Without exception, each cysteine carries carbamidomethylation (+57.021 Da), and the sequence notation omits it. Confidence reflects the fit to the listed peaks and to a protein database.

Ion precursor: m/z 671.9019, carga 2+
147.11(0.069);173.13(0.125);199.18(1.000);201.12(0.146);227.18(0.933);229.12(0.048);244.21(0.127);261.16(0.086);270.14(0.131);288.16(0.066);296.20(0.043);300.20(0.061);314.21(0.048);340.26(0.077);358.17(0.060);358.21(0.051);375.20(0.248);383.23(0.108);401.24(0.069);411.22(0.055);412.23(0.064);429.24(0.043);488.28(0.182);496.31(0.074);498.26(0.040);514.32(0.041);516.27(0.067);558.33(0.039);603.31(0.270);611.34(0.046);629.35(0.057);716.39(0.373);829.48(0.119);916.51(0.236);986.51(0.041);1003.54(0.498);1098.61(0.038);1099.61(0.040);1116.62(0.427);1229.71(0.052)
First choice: ILLSSIIDINNK (0.99)
Molecular formula: C60H107N15O19 | Mass error: +1.8 ppm | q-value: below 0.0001 | From protein: UDP-glucose:glycoprotein glucosyltransferase, putative (EHI_015280, C4M0W6) | Protein positions: 437-448 | Precursor neutral mass: 1341.789 Da | Order not fixed by the main ion series: none
Peaks accounted for:
147.11  y1
173.13  int. LS-CO
199.18  a2
201.12  int. LS
227.18  b2
229.12  int. ID
261.16  y2
270.14  int. LSS-H2O
288.16  int. LSS
296.20  int. LLS-H2O
314.21  int. LLS
340.26  b3
358.17  y3-NH3
375.20  y3
401.24  int. LLSS
429.24  int. SIID
488.28  y4
496.31  b5-H2O
514.32  b5
603.31  y5
716.39  y6
829.48  y7
916.51  y8
986.51  y9-NH3
1003.54  y9
1098.61  y10-H2O
1099.61  y10-NH3
1116.62  y10
1229.71  y11

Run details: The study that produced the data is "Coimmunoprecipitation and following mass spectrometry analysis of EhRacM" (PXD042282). The biological material was derived from Entamoeba histolytica HM-1:IMSS. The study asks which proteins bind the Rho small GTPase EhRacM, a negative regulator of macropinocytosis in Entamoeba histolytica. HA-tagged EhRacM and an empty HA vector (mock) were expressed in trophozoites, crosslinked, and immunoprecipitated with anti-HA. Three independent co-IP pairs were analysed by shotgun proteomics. DSP crosslinking, anti-HA agarose immunoprecipitation, HA-peptide elution; SP3 cleanup, reduction/alkylation, on-bead trypsin digestion; nanoLC C18 reverse-phase, Orbitrap Fusion Lumos DDA with HCD; Mascot/Scaffold search. Conditions of this sample: strain: HM-1:IMSS; material: trophozoites; genotype: empty vector (pEhEx-HA mock); treatment: DSP crosslinking; medium: BIS medium; extract: anti-HA co-immunoprecipitation eluate. Proteins were digested with trypsin. Recorded on Orbitrap Fusion Lumos.